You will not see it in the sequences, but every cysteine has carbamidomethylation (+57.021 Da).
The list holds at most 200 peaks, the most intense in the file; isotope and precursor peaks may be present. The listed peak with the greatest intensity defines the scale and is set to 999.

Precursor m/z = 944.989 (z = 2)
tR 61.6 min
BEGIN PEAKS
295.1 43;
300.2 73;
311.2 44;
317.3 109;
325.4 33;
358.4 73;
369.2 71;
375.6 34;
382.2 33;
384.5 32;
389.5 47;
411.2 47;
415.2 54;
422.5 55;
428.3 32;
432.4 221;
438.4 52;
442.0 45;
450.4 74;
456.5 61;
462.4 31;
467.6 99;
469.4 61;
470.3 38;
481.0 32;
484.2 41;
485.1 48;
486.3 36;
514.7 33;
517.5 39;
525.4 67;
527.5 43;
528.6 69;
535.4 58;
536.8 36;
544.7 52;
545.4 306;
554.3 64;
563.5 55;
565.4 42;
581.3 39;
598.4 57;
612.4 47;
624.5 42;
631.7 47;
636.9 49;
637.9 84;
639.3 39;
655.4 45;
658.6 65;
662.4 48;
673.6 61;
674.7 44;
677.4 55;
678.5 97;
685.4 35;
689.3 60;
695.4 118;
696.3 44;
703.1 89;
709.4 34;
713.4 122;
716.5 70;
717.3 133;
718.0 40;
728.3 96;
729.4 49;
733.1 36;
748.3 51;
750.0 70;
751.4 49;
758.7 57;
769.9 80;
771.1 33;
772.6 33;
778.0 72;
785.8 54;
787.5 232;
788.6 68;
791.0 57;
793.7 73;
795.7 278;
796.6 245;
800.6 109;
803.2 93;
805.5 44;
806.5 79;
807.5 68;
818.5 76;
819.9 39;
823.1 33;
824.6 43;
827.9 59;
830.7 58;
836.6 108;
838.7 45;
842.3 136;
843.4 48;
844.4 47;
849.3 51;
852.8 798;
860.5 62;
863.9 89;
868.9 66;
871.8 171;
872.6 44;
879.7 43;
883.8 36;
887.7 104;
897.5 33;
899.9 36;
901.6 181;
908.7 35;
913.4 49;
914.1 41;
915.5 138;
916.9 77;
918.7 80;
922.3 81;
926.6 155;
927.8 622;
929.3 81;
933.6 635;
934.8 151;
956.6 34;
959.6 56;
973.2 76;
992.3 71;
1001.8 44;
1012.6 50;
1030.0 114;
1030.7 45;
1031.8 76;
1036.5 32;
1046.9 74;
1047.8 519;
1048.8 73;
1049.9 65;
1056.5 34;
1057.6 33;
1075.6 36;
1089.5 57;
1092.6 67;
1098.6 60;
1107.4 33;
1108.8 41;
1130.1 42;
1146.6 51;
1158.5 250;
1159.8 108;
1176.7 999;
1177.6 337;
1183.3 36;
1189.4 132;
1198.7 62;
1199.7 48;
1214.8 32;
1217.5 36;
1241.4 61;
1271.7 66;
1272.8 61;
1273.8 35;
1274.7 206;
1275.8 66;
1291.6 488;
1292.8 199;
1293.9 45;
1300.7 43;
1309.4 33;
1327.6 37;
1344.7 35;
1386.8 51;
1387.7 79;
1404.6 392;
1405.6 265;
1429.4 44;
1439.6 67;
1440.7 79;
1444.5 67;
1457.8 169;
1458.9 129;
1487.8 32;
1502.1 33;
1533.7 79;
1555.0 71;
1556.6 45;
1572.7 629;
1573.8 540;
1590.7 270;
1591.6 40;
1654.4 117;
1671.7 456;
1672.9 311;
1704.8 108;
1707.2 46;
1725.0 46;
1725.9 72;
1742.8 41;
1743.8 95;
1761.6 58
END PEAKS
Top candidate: GQLGELDENPYKLDVAK [almost certain]
Modifications: none; Molecular formula: C83H133N21O29; Explained intensity: 47%; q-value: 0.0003; Source protein: ABC transporter substrate-binding protein (E0H31_11095, A0A8G2J119); Protein positions: 352-368; Protein's organism: Rhizobium leguminosarum; Measured neutral mass: 1887.963 Da
Peak identities: y3 at 317.3, y4 at 432.4, y8²⁺ at 467.6, y5 at 545.4, b6-NH3 at 581.3, b6 at 598.4, y6 at 673.6, a7 at 685.4, b7-H2O at 695.4, y12²⁺ at 703.1, b7 at 713.4, y7 at 836.6, b8 at 842.3, b8 isotope at 843.4, y15²⁺ at 852.8, y8-H2O at 915.5, y8 at 933.6, y8 isotope at 934.8, b9 at 956.6, b10-NH3 at 1036.5, y9 at 1047.8, y9 isotope at 1048.8, y10 at 1176.7, y10 isotope at 1177.6, y11-NH3 at 1274.7, y11-NH3 isotope at 1275.8, y11 at 1291.6, y11 isotope at 1292.8, b12 at 1344.7, y12-H2O at 1386.8, y12 at 1404.6, y12 isotope at 1405.6, b13 at 1457.8, b13 isotope at 1458.9, b14 at 1572.7, b14 isotope at 1573.8, y14 at 1590.7, y14 isotope at 1591.6, b15 at 1671.7, b15 isotope at 1672.9, b16-NH3 at 1725.9

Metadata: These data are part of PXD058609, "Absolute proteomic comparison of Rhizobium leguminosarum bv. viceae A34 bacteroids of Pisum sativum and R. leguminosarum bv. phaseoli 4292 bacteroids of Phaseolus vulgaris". Sample details: material: root nodule bacteroids. Protease for the digest: trypsin. Fragmentation was carried out by CID, with LTQ Orbitrap as the instrument. Fragment masses are of low resolution, good to about 0.5 m/z.